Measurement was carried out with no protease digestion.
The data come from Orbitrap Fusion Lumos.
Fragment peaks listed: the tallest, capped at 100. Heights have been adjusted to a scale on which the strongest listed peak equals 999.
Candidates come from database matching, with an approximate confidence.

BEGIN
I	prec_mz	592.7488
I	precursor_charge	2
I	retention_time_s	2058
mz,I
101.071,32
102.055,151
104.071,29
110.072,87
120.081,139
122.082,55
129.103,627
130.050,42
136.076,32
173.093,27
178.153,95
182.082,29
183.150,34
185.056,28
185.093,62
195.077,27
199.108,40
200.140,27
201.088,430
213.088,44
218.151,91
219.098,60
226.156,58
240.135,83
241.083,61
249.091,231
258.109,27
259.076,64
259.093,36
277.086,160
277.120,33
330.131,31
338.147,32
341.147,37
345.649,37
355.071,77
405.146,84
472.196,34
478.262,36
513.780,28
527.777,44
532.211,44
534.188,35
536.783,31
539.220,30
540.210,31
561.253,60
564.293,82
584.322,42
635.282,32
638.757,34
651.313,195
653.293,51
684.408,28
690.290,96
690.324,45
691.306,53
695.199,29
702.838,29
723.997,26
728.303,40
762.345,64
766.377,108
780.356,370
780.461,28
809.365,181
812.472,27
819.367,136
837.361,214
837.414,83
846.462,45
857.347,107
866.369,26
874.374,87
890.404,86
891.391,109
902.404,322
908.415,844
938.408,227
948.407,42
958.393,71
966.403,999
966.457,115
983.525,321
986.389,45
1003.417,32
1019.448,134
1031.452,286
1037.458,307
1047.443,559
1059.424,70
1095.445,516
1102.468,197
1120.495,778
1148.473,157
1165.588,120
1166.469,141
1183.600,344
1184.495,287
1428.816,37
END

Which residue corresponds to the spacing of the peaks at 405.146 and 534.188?
Difference 129.042, in line with glutamate (E) (residue mass 129.043).

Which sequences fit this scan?
M(ox)EQERFEEA
Certainty: 0.99

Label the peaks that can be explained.
mz,ion
219.098,y2 +EA
651.313,y5 +RFE
780.356,y6 +E
908.415,y7 +Q
1037.458,y8 +E
277.086,b2 +M(ox)E
405.146,b3 +Q
534.188,b4 +E
690.290,b5 +R
345.649,b5(2+)
837.361,b6 +F
966.403,b7 +E
1095.445,b8 +E
201.088,y2-H2O
330.131,y3-H2O
762.345,y6-H2O
890.404,y7-H2O
891.391,y7-NH3
1019.448,y8-H2O
213.088,b2-CH4SO
259.076,b2-H2O
341.147,b3-CH4SO
902.404,b7-CH4SO
1031.452,b8-CH4SO
539.220,b8-H2O(2+)
249.091,a2
809.365,a6
938.408,a7
1184.495,prec
241.083,internal-EE-H2O
258.109,internal-EQ
259.093,internal-EE
277.120,internal-FE
101.071,immonium Q
102.055,immonium E
120.081,immonium F

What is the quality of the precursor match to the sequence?
Using the theoretical m/z of 592.7481, one obtains an error of +1.3 ppm.

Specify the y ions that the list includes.
y2, y5, y6, y7 and y8.

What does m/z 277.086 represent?
The peak at m/z 277.086 is assigned to b2, which represents the first 2 residues (ME), charge 1+.

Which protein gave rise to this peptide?
Clusterin-associated protein 1 (CLUAP1, Q96AJ1), residues 279 to 287.